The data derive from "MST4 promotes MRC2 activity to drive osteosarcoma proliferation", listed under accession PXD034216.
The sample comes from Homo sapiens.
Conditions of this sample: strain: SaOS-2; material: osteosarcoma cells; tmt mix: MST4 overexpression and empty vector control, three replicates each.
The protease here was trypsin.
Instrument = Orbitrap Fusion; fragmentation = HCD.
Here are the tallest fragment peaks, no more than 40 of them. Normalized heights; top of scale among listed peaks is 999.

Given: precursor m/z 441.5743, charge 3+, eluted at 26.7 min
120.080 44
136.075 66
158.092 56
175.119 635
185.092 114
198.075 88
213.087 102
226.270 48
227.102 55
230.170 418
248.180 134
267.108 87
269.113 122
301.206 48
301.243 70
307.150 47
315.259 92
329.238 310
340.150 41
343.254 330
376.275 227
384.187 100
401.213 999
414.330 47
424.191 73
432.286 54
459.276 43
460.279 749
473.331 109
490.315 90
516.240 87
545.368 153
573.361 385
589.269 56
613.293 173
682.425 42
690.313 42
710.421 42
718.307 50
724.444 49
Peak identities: y1-NH3 158.092; y1 175.119; int PD-CO 185.092; int PD 213.087; int PE 227.102; whole tag 230.170; a1 301.243; y5^2+ 307.150; b1 329.238; y3-NH3 384.187; y3 401.213; a2 432.286; b2 460.279; y4 516.240; a3 545.368; b3 573.361; y5 613.293; a4 682.425; b4 710.421
Peptide: (+229.16)-VMIHPDPER
Certainty: almost certain
Molecular formula: C55[13C]4H96N15[15N]O16S
Calculated mass: 1321.7015 Da
Mass error: -0.4 ppm
Intensity explained: 71%
Bond coverage: 7 of 8
Measured neutral mass: 1321.701 Da
Order not shown by the fragments: P7-E8